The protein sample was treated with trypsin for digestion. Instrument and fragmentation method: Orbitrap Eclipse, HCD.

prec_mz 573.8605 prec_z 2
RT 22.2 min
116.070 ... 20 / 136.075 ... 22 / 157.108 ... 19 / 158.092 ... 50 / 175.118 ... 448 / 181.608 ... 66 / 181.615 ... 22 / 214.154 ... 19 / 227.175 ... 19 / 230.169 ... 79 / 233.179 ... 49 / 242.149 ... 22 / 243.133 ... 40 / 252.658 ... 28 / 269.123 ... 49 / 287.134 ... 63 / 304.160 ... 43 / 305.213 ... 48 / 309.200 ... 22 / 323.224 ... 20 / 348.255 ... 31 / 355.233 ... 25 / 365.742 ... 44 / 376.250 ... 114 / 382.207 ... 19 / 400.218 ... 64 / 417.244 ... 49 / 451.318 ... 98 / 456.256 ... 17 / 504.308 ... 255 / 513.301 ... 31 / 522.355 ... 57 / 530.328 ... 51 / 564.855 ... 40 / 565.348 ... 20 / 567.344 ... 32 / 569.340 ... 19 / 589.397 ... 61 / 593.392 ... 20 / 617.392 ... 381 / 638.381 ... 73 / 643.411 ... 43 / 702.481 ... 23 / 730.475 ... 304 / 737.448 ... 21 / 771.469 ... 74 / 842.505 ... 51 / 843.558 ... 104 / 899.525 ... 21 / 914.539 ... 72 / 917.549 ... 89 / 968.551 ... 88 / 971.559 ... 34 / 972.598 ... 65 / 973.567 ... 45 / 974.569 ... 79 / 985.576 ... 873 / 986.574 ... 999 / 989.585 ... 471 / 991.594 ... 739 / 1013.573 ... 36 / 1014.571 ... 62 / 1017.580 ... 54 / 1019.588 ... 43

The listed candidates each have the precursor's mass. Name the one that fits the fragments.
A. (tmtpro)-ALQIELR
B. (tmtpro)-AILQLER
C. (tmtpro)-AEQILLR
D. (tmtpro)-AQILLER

Pick D, (tmtpro)-AQILLER.

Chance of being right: 90%
Competing matches: (tmtpro)-AQLLLER (10%)
Explained peaks, taking the likeliest candidate: 175.118 y1+, 617.392 b3+, 730.475 b4+, 504.308 b2+, 376.250 b1+, 843.558 b5+, 771.469 y6+, 972.598 b6+, 400.218 y3-NH3+, 287.134 y2-NH3+, 589.397 a3+, 530.328 y4+, 158.092 y1-NH3+, 417.244 y3+, 305.213 cleaved tag, 643.411 y5+, 304.160 y2+, 564.855 precursor-H2O++, 348.255 a1+, 513.301 y4-NH3+, 355.233 internal QIL, 702.481 a4+, 565.348 precursor-NH3++, 157.108 y1-H2O+